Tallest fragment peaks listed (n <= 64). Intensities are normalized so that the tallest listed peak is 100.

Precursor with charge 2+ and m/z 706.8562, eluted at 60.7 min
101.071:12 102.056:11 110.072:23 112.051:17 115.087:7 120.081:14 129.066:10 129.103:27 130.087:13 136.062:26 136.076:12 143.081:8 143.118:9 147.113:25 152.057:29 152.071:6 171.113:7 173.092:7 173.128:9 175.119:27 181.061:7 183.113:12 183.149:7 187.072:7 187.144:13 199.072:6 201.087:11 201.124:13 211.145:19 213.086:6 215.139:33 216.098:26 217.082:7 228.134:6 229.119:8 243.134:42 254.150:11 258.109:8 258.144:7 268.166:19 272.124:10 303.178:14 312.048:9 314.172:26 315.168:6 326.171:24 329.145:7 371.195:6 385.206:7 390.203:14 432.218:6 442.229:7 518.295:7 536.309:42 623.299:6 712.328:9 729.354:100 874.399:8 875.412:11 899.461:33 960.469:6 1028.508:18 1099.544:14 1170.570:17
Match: IEAAEGIPAEEQR (0.99)
Modified residues: none
Formula: C59H97N17O23
Theoretical neutral mass: 1411.6943 Da
Mass error: +2.5 ppm
Cleavages seen: 8 of 12
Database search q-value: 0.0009
Fragment assignments: 101.071 (imm(Q)); 102.056 (imm(E)); 175.119 (y_1); 215.139 (a_2); 243.134 (b_2); 258.109 (internal AEG); 268.166 (internal GIP); 272.124 (internal EAA); 303.178 (y_2); 314.172 (b_3); 329.145 (internal AAEG); 371.195 (internal AEGI); 385.206 (b_4); 432.218 (y_3); 712.328 (y_6-NH3); 729.354 (y_6); 899.461 (y_8); 1028.508 (y_9); 1099.544 (y_10); 1170.570 (y_11)

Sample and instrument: Species in the dataset: Caenorhabditis elegans and Homo sapiens. Digested with trypsin. The measurements used Q Exactive HF as the mass spectrometer and HCD for fragmentation.